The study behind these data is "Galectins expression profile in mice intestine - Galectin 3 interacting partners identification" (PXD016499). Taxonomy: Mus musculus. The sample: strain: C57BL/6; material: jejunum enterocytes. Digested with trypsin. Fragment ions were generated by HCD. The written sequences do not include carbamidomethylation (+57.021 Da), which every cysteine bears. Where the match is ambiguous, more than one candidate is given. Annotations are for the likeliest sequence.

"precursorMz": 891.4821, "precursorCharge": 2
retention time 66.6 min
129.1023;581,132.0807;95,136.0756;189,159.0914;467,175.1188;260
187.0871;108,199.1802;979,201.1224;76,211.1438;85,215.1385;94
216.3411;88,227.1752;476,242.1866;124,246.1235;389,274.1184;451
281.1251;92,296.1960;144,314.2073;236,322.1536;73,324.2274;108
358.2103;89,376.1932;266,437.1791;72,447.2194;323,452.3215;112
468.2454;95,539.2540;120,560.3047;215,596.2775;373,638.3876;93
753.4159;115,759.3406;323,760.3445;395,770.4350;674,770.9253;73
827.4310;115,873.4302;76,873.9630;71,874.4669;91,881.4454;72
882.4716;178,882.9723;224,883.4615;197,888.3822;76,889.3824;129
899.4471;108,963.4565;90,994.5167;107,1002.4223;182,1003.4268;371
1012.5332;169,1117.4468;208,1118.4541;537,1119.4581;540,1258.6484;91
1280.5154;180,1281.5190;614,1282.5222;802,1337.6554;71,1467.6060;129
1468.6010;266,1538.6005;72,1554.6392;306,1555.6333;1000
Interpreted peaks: 215.1385 [a2], 447.2194 [y4], 468.2454 [b4-H2O], 560.3047 [y5], 753.4159 [y7-NH3], 770.4350 [y7], 882.9723 [p-NH3²⁺], 899.4471 [b8], 994.5167 [b9-H2O], 1012.5332 [b9]
Peptide: ELKDNGELLPILKGEN (prob. 0.90)
Chemical formula: C78H132N20O27
Explained intensity: 14%
Bond coverage: 4 of 15
From protein: Glutaredoxin-3 (Glrx3, Q9CQM9)
Position in protein: 322-337
Stretches of unproven order: E1-L8, P10-I11, K13-N16
Likely also present: LISWYDNEYGYSNR [z=2] - 175.1188 [y1], 227.1752 [b2], 314.2073 [b3], 376.1932 [y3], 539.2540 [y4], 596.2775 [y5], 759.3406 [y6], 888.3822 [y7], 1002.4223 [y8], 1280.5154 [y10]